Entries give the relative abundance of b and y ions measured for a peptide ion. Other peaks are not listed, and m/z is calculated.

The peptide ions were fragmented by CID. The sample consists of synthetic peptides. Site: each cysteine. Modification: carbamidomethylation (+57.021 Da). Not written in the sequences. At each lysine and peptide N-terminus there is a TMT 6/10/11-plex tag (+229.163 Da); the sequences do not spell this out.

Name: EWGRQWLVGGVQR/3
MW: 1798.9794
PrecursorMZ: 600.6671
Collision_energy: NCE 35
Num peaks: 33
175.119 6 y1
201.627 2 y3^2
230.137 24 y4^2
303.178 1 y2
308.182 2 y6^2
359.213 20 b1
379.711 29 b4^2
402.246 2 y3
443.740 17 b5^2
457.764 2 y8^2
459.267 9 y4
516.289 55 y5
521.793 19 y9^2
536.780 18 b6^2
545.292 20 b2
593.322 20 b7^2
615.357 48 y6
628.355 17 y11^2
642.856 20 b8^2
671.367 23 b9^2
699.878 100 b10^2
721.394 71 y12^2
728.441 35 y7
749.412 55 b11^2
758.415 11 b4
813.441 88 b12^2
914.521 12 y8
1042.579 18 y9
1072.553 2 b6
1185.637 1 b7
1398.748 1 b10
1441.781 1 y12
1497.816 2 b11

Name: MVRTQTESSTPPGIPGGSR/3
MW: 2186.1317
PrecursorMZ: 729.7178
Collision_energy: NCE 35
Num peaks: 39
308.694 2 b3^2
359.218 2 b4^2
361.211 3 b1
370.706 6 y8^2
376.194 6 y4
419.233 46 y9^2
423.247 3 b5^2
460.279 5 b2
473.247 38 y5
473.771 9 b6^2
538.292 27 b7^2
556.788 2 y12^2
581.808 10 b8^2
586.331 4 y6
616.380 9 b3
621.310 1 y13^2
625.324 22 b9^2
643.352 15 y7
675.848 63 b10^2
740.405 44 y8
772.901 4 b12^2
801.411 36 b13^2
837.458 100 y9
845.486 5 b5
857.953 30 b14^2
864.437 4 y17^2
913.971 14 y18^2
938.505 9 y10
946.534 1 b6
963.501 2 b17^2
1007.017 5 b18^2
1025.537 7 y11
1075.577 5 b7
1112.569 15 y12
1162.609 3 b8
1241.612 2 y13
1249.641 3 b9
1350.688 17 b10
1714.900 1 b14

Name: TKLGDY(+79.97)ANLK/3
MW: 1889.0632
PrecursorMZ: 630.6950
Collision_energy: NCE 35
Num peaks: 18
331.218 5 b1
429.794 6 b4^2
487.308 100 b5^2
489.360 8 y2
608.823 3 b6^2
644.341 7 b7^2
674.440 6 y4
688.476 2 b2
701.363 10 b8^2
757.905 5 b9^2
780.434 6 y9^2
801.560 4 b3
858.581 13 b4
917.469 21 y5
973.608 2 b5
1032.496 3 y6
1089.518 8 y7
1202.602 3 y8

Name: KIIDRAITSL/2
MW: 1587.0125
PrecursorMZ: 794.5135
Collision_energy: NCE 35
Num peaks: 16
542.866 22 b5^2
578.384 18 b6^2
587.428 22 b1
634.926 40 b7^2
660.404 96 y6
685.450 28 b8^2
700.512 9 b2
728.966 28 b9^2
775.431 7 y7
813.596 7 b3
888.515 9 y8
928.623 100 b4
1001.599 18 y9
1155.761 1 b6
1268.845 4 b7
1369.893 1 b8